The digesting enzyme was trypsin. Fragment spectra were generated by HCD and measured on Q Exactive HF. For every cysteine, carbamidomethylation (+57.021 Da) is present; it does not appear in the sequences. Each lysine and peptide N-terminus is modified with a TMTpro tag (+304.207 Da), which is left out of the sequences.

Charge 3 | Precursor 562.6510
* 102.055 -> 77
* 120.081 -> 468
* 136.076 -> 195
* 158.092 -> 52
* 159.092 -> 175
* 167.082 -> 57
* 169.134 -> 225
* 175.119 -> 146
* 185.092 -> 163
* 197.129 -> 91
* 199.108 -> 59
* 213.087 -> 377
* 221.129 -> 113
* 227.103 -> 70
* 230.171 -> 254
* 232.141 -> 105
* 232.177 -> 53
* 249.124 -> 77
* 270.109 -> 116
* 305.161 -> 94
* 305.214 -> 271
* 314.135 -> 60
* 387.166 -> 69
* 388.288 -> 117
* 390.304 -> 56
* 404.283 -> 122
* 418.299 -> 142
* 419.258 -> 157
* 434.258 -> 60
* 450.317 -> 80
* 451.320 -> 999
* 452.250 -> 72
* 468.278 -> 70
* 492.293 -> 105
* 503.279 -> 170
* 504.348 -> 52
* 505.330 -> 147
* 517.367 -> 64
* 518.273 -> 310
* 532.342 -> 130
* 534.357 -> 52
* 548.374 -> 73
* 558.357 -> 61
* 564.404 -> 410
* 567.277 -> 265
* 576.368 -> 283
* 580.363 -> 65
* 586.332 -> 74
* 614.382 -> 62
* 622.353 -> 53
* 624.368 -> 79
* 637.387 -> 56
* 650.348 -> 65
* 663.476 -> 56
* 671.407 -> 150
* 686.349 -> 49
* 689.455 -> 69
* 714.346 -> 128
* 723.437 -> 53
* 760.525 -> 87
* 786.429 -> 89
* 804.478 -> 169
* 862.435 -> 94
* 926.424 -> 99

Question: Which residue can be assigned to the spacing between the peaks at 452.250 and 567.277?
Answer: Measured gap 115.027 versus residue mass 115.027: a match to aspartate (D).

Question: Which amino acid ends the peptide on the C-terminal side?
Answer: That is lysine (K).

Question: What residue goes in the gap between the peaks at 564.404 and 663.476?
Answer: With a residue mass of 99.068, valine (V) matches the gap of 99.072.

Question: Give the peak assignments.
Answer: 451.320 is y1 +K, 564.404 is y2 +I, 663.476 is y3 +V, 760.525 is y4 +P, 452.250 is b1 +M[Oxidation], 567.277 is b2 +D, 714.346 is b3 +F, 926.424 is b5 +PD, 503.279 is b2-64, 650.348 is b3-64, 686.349 is a3, 120.081 is Imm-F, 305.214 is whole tag

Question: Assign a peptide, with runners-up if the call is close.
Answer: M[Oxidation]DFPDPVIK, probability 99%
Likely also present: LSAIDPDGYK, 3+, precursor 562.99. Ions: 505.330 is b2, 576.368 is b3, 614.382 is y2, 671.407 is y3, 689.455 is b4, 786.429 is y4, 804.478 is b5